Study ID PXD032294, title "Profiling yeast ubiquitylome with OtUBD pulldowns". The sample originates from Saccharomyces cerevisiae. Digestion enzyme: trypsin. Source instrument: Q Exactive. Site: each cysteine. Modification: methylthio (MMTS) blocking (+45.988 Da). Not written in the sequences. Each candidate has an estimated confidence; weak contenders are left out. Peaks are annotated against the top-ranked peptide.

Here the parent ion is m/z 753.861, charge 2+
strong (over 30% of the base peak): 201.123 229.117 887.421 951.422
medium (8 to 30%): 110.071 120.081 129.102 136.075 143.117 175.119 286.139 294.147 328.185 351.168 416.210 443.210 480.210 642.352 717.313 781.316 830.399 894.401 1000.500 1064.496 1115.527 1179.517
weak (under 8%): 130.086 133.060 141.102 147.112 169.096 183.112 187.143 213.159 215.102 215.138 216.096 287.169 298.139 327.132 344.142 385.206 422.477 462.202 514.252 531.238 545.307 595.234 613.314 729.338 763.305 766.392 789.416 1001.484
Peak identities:
147.11 → y1 +K
294.15 → y2 +M(+15.99)
351.17 → y3 +G
480.21 → y4 +E
595.23 → y5 +D
781.32 → y6 +W
894.40 → y7 +I
951.42 → y8 +G
1064.50 → y9 +L
1179.52 → y10 +D
229.12 → b2 +DL
328.19 → b3 +V
443.21 → b4 +D
613.31 → b6 +LG
129.10 → y1-18
130.09 → y1-17
287.17 → y3-64
416.21 → y4-64
462.20 → y4-18
531.24 → y5-64
717.31 → y6-64
763.31 → y6-18
830.40 → y7-64
887.42 → y8-64
1000.50 → y9-64
1115.53 → y10-64
201.12 → a2
213.16 → internal LV
215.10 → internal VD
286.14 → internal DLG
385.21 → internal VDLG
Shortlist:
1. DLVDLGIWDEGM(+15.99)K (confidence 0.99)
PTMs: oxidation on M12
Chemical formula: C66H103N15O23S
Calculated monoisotopic mass: 1505.7072 Da
Matched intensity: 78%
Cleavages seen: 11 of 12
Source protein: Ribonucleoside-diphosphate reductase large chain 1 (RNR1, P21524)
Neutral mass: 1505.707 Da
Stretches of unproven order: D1-L2